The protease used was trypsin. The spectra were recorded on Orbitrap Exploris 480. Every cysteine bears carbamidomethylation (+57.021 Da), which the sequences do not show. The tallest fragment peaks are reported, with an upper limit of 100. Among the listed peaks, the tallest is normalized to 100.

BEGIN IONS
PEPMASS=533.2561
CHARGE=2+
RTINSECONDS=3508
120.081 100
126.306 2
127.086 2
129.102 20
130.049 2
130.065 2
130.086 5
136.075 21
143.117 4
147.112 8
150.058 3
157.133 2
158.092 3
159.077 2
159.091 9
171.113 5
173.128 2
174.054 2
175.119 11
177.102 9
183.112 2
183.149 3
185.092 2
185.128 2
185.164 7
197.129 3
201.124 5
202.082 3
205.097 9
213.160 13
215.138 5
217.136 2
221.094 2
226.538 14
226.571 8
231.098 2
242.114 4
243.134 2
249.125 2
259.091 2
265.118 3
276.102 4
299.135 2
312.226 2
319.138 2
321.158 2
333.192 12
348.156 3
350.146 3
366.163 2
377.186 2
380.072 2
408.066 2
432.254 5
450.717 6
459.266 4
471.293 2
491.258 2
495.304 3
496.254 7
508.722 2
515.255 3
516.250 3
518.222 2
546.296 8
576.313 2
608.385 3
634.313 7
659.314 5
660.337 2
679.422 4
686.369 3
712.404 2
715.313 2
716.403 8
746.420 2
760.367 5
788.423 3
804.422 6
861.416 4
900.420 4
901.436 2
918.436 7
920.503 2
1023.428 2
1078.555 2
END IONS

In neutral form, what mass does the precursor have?
Taking the proton mass 1.00728 off the m/z and then multiplying by 2 gives 1064.498 Da.

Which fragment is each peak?
147.112  y_1 +K
333.192  y_2 +W
496.254  y_3 +Y
659.314  y_4 +Y
760.367  y_5 +T
861.416  y_6 +T
918.436  y_7 +G
205.097  b_2 +FG
129.102  y_1-H2O
130.086  y_1-NH3
900.420  y_7-H2O
450.717  y_7-H2O++
715.313  b_6-H2O
177.102  a_2
159.077  internal-GT
265.118  internal-TY
348.156  internal-TTY-H2O
350.146  internal-YW
366.163  internal-TTY
120.081  imm. F
136.075  imm. Y
159.091  imm. W

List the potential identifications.
1. FGTTYYWK, 99%

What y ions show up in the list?
y1, y2, y3, y4, y5, y6 and y7.

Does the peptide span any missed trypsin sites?
None.